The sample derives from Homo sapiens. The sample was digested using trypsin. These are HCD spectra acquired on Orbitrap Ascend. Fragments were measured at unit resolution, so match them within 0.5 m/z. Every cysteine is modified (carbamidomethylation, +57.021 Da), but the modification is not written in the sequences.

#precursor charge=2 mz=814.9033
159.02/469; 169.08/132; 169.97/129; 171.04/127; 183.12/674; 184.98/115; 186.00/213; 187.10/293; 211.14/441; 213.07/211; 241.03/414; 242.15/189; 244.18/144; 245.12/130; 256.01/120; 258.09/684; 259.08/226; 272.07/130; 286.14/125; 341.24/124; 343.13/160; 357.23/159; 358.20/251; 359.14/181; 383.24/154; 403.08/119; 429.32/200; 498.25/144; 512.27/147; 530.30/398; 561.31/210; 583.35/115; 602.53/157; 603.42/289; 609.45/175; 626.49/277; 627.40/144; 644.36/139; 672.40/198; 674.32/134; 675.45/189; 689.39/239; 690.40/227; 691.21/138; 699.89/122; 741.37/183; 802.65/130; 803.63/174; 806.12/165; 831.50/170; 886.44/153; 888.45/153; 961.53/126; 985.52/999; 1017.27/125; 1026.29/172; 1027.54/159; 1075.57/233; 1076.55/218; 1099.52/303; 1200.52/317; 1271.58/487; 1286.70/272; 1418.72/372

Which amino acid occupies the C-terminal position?
Lysine, written K.

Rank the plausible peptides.
PLFATNPFDQDVEK(+8)
Probability: 99%

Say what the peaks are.
383.24 y3, 498.25 y4, 985.52 y8, 1099.52 y9, 1200.52 y10, 1271.58 y11, 1418.72 y12, 211.14 b2, 358.20 b3, 429.32 b4, 530.30 b5, 644.36 b6, 512.27 b5-H2O, 183.12 a2, 741.37 y6 or b7, 888.45 y7 or b8, 806.12 p-H2O++

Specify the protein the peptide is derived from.
Signal transducing adapter molecule 1 (STAM, Q92783), residues 2 to 15.

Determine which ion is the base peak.
What appears at m/z 985.52 is y8, namely the last 8 residues (PFDQDVEK), charge 1+.